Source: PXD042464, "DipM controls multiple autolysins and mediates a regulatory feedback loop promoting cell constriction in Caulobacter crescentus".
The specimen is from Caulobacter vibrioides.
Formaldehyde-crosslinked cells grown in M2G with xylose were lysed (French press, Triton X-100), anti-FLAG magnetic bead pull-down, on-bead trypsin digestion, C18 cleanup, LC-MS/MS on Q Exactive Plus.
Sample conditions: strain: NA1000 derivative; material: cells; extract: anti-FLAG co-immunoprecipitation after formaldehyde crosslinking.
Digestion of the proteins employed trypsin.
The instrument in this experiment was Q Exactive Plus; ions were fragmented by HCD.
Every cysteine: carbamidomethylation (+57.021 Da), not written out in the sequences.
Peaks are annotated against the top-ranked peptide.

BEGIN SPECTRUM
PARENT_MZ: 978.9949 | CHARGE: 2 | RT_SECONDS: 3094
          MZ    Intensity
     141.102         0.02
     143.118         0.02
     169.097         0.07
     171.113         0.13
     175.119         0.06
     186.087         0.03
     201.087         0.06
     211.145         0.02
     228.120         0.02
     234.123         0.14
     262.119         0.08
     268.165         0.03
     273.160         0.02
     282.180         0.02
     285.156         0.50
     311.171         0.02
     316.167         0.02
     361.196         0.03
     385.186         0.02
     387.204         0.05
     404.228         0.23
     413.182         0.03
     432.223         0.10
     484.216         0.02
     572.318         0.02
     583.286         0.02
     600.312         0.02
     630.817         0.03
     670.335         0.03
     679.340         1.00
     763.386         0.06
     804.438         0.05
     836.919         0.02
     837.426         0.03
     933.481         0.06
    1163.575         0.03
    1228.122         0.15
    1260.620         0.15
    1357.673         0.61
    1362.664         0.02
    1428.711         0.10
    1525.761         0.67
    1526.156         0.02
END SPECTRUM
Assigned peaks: 141.102 -> PA-CO internal | 143.118 -> a2 | 169.097 -> PA internal | 171.113 -> b2 | 175.119 -> y1 | 186.087 -> AN internal | 201.087 -> EA internal | 234.123 -> NF-CO internal | 262.119 -> NF internal | 285.156 -> b3 | 316.167 -> FPA internal | 361.196 -> y2 | 404.228 -> a4 | 432.223 -> b4 | 572.318 -> a6 | 583.286 -> b6-NH3 | 600.312 -> b6 | 630.817 -> y11(2+) | 670.335 -> y12-H2O(2+) | 679.340 -> y12(2+) | 763.386 -> y14(2+) | 804.438 -> y7 | 836.919 -> y15(2+) | 837.426 -> y15(2+) 13C | 933.481 -> y8 | 1163.575 -> y10 | 1260.620 -> y11 | 1357.673 -> y12 | 1428.711 -> y13 | 1525.761 -> y14
Proposed peptide: VANFPAPPTEEASTAIWR (confidence 99%)
Explained intensity: 91% | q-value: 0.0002 | Protein: Soluble lytic murein transglycosylase SdpA (sdpA, A0A0H3C7P1) | Protein's organism: Caulobacter vibrioides | Measured neutral mass: 1955.975 Da | Specificity: one end was not made by the enzyme